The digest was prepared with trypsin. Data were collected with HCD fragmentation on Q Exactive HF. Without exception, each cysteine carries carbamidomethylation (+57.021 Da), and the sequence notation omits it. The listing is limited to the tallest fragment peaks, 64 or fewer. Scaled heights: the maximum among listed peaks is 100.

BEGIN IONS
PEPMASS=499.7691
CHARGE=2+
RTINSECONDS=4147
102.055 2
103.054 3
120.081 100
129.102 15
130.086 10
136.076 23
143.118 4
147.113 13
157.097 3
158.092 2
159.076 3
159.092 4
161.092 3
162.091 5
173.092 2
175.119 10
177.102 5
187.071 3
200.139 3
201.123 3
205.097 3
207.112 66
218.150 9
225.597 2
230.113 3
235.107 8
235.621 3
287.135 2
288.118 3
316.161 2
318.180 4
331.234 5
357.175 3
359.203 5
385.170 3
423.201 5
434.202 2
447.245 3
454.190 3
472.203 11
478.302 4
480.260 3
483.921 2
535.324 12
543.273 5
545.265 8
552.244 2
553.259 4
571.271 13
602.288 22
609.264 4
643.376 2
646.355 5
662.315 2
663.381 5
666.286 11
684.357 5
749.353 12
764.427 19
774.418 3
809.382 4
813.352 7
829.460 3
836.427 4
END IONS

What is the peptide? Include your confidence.
SFTQGFLAK
Confidence: very high, 99%

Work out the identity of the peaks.
- 147.113: y1+
- 218.150: y2+
- 331.234: y3+
- 478.302: y4+
- 535.324: y5+
- 663.381: y6+
- 764.427: y7+
- 235.107: b2+
- 129.102: y1-H2O+
- 130.086: y1-NH3+
- 200.139: y2-H2O+
- 201.123: y2-NH3+
- 646.355: y6-NH3+
- 447.245: y8-H2O++
- 207.112: a2+
- 177.102: internal GF-CO
- 205.097: internal GF
- 230.113: internal TQ
- 287.135: internal TQG
- 318.180: internal GFL
- 434.202: internal FTQG
- 120.081: Imm-F
Likely co-fragmented peptide: SPTGEVIFGGETM[Oxidation]R, 3+, precursor 499.57. Ions: y1+ 175.119, y3+ 423.201, b5+ 472.203, y4+ 552.244, b6+ 571.271, y5+ 609.264, y6+ 666.286, b7+ 684.357, y7+ 813.352